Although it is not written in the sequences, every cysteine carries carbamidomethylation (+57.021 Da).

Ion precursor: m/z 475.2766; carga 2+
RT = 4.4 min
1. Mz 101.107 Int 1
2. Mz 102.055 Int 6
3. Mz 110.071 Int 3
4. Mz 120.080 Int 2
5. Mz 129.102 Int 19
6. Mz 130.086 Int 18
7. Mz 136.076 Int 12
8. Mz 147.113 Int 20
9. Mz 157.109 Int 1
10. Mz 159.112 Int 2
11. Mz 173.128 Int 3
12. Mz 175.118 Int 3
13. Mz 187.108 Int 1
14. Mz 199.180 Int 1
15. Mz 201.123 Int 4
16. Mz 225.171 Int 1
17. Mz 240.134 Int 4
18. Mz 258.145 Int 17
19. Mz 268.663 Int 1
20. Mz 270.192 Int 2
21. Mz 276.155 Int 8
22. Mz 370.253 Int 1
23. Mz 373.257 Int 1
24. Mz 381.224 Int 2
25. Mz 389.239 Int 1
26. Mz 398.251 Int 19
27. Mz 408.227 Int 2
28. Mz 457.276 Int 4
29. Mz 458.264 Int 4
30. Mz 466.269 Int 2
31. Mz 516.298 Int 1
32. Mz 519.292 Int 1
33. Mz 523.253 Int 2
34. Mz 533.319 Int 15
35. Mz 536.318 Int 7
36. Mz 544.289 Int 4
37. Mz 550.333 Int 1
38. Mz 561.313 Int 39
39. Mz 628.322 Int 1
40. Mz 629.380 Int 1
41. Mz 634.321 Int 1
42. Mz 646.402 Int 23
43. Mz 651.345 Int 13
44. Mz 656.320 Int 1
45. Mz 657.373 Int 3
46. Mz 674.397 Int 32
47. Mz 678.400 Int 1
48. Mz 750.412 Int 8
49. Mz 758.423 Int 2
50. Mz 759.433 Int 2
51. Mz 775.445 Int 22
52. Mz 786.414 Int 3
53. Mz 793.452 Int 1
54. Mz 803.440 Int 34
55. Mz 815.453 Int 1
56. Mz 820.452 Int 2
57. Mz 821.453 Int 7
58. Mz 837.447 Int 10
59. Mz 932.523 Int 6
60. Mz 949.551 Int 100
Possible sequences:
* RLQYLEK - very high, 99%
PTMs: none
Molecular formula: C43H72N12O12
Precursor mass error: -0.7 ppm
Cleavages seen: 6 of 6
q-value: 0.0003
Neutral mass: 948.539 Da
Stretches of unproven order: none
Labelled peaks: 147.113 is y1, 276.155 is y2, 389.239 is y3, 793.452 is y6, 270.192 is b2, 398.251 is b3, 561.313 is b4, 674.397 is b5, 803.440 is b6, 129.102 is y1-H2O, 130.086 is y1-NH3, 258.145 is y2-H2O, 381.224 is b3-NH3, 544.289 is b4-NH3, 657.373 is b5-NH3, 786.414 is b6-NH3, 370.253 is a3, 533.319 is a4, 646.402 is a5, 775.445 is a6, 466.269 is p-H2O++, 949.551 is p, 101.107 is K immonium, 102.055 is E immonium, 136.076 is Y immonium

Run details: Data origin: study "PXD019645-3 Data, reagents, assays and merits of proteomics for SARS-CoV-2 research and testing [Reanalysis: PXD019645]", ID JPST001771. Peptides were produced with trypsin as the protease. Tandem mass spectra were obtained on Orbitrap Fusion Lumos.